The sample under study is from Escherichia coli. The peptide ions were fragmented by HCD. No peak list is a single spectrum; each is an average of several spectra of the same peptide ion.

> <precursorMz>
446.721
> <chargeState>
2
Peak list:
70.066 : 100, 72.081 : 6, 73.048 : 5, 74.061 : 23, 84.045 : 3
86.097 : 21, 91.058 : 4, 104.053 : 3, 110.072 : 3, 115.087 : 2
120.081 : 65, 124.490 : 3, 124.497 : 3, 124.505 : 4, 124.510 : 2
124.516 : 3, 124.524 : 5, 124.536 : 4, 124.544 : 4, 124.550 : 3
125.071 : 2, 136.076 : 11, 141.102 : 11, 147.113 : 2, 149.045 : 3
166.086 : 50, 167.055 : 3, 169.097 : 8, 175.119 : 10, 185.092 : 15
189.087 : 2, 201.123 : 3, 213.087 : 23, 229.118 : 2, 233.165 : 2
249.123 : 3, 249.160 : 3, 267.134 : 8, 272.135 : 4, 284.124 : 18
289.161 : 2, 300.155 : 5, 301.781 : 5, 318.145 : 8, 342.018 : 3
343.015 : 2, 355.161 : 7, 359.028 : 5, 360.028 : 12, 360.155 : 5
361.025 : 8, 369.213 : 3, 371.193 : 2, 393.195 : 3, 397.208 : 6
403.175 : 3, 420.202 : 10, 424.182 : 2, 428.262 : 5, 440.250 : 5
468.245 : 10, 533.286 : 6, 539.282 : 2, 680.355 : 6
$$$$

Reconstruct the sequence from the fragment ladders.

For the precursor at m/z 446.721 in charge state 2+, the neutral mass is 891.427 Da.

y ladder, starting at 19.018 for water plus a proton, read from the C-terminus:
y1 175.119: +156.101 = R
y2 289.161: +114.042 = N
y3 420.202: +131.041 = M
y4 533.286: +113.084 = L/I
y5 680.355: +147.069 = F
Interval from the last y ion to the full peptide (MH+): 212.08 = a gap that could be D + P

The b ladder begins at 1.007 (a proton) and is read from the N-terminus:
b2 213.087: +212.080 = a gap that could be D + P
b3 360.155: +147.068 = F

What the steps support is <gap 212.080>FLMNR; they leave the rest open. Mass does not tell L from I, so L stands for either.

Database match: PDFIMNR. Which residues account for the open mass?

212.080 Da is PD, whose residues add up to 212.080.
Peptide mass: 891.427 Da (calculated).

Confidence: confident
Peak annotations: 70.07 [imm P], 86.10 [imm L/I], 104.05 [imm M], 120.08 [imm F], 175.12 [y1], 185.09 [a2], 213.09 [b2], 272.14 [y2-NH3], 289.16 [y2], 360.16 [b3], 403.18 [y3-NH3], 420.20 [y3], 533.29 [y4], 680.36 [y5]